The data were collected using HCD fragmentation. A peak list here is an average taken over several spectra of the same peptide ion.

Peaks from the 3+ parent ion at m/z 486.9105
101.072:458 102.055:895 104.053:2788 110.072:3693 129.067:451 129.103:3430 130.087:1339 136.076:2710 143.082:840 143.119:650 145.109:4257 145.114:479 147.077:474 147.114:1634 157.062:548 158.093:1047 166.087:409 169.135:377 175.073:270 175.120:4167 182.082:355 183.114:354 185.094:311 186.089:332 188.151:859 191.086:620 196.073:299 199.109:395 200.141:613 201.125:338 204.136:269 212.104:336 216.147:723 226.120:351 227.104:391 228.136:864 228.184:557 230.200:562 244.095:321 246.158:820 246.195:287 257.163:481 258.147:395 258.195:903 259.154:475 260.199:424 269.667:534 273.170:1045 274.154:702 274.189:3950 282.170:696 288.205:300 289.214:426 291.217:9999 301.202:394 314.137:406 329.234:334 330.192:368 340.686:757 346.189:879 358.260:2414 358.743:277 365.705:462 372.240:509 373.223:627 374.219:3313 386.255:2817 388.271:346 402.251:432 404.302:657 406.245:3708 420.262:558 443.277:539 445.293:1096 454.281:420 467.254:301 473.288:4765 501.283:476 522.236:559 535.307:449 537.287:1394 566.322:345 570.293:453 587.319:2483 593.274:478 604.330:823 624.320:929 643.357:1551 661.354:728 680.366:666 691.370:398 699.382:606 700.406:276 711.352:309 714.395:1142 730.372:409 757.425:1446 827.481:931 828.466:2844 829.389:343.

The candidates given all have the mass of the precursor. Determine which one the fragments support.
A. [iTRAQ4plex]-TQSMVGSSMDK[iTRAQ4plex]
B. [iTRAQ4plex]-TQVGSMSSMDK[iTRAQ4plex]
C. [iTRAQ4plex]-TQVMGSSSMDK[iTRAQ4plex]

[iTRAQ4plex]-TQVMGSSSMDK[iTRAQ4plex], choice C. Tally of matched b and y ions: 8 for A, 8 for B and 10 for C.

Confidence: firm, 99%
Labelled peaks: imm. Q = 101.072; imm. M = 104.053; whole tag = 145.109; b_1+ = 246.158; y_1-NH3+ = 274.189; y_1+ = 291.217; b_2+ = 374.219; y_2+ = 406.245; a_3+ = 445.293; b_3+ = 473.288; y_3+ = 537.287; b_4+ = 604.330; y_4+ = 624.320; b_5+ = 661.354; y_5+ = 711.352; b_6-H2O+ = 730.372